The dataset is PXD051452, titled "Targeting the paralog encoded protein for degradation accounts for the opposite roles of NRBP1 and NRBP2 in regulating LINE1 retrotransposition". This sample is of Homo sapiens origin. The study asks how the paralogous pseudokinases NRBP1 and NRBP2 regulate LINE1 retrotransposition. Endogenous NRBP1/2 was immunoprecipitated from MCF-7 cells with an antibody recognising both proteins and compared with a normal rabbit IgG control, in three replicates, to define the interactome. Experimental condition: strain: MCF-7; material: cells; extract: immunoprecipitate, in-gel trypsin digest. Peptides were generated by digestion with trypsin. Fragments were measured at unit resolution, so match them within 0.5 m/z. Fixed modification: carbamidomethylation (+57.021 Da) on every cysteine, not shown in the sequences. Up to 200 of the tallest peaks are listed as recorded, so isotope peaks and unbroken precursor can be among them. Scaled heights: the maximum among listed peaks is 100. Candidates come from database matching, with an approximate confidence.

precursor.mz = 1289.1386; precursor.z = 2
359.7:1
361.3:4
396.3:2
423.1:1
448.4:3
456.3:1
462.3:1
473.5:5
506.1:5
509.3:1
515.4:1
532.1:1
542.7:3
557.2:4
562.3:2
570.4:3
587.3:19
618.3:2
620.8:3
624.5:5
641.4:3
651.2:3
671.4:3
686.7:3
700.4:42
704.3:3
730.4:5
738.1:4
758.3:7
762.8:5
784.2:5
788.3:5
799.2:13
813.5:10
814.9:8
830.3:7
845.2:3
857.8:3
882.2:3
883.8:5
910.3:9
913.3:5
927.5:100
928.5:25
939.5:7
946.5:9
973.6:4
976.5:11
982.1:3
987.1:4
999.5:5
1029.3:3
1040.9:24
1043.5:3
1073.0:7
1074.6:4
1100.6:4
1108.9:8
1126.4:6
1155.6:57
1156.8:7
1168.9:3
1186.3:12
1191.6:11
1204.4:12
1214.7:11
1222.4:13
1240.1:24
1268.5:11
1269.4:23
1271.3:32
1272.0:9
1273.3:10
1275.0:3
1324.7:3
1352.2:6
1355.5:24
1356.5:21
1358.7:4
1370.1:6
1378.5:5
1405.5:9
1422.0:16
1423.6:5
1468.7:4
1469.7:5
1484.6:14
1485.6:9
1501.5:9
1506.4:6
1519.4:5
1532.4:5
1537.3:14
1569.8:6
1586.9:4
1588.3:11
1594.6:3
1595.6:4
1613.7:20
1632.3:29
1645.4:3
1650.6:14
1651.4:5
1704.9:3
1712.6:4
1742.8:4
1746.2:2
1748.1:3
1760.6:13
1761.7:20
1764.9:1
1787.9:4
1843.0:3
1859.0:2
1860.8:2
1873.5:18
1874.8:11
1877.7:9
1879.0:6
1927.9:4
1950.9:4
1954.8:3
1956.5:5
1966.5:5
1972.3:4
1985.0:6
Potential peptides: {"TSGDTLELM(ox)EESLDINLLNNAIR": "very high"}
Theoretical neutral mass: 2576.2640 Da
Error: -0.5 ppm
Intensity explained: 45%
Bonds covered: 13 of 22
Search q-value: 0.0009
Peaks accounted for: b(6)-H2O 557.2, y(5) 587.3, y(6) 700.4, b(7) 704.3, b(8)-H2O 799.2, y(7) 813.5, y(8)-NH3 910.3, y(8) 927.5, y(8) isotope 928.5, b(9)-H2O 946.5, y(19)(2+) 1108.9, y(10) 1155.6, y(10) isotope 1156.8, b(11)-H2O 1204.4, b(11) 1222.4, y(11) 1268.5, y(12) 1355.5, y(12) isotope 1356.5, y(13) 1484.6, y(13) isotope 1485.6, b(14) 1537.3, y(14) 1613.7, b(15) 1650.6, y(15)-H2O 1742.8, y(15) 1760.6, b(17)-NH3 1860.8, b(17) 1877.7, y(17)-H2O 1985.0